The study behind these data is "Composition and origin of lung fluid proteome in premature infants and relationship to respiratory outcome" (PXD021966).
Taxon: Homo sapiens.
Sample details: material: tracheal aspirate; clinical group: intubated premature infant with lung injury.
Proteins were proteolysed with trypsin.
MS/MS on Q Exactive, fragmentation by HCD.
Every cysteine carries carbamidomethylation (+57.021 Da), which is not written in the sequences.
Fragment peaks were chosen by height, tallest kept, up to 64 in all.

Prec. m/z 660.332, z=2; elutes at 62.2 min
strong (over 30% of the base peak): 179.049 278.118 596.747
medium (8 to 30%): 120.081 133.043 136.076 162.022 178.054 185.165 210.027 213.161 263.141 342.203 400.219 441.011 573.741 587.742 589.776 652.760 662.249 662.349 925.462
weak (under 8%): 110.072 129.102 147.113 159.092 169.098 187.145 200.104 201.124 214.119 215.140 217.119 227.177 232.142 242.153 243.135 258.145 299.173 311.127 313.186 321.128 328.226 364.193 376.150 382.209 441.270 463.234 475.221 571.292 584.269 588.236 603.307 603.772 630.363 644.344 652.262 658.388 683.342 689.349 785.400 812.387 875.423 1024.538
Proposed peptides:
  VLEVDTQGTVVC	99%
PTMs: only the fixed ones; Calculated monoisotopic mass: 1318.6439 Da; Intensity explained: 38%; Bonds covered: 6 of 11; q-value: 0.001; Source protein: Intercellular adhesion molecule 1 (ICAM1, P05362); Residues: 226-237; Organism: Homo sapiens; Measured neutral mass: 1318.649 Da; Cleavage: one end was not made by the enzyme; Order not fixed by the main ion series: V1-L2, D5-Q7, G8-V10
Annotated peaks:
| m/z | ion |
|---|---|
| 133.04 | C(cam) immonium |
| 179.05 | y_1 |
| 185.17 | a_2 |
| 213.16 | b_2 |
| 258.15 | int(GTV) |
| 278.12 | y_2 |
| 342.20 | b_3 |
| 441.27 | b_4 |
| 785.40 | b_7 |
| 925.46 | b_9-18 |
| 1024.54 | b_10-18 |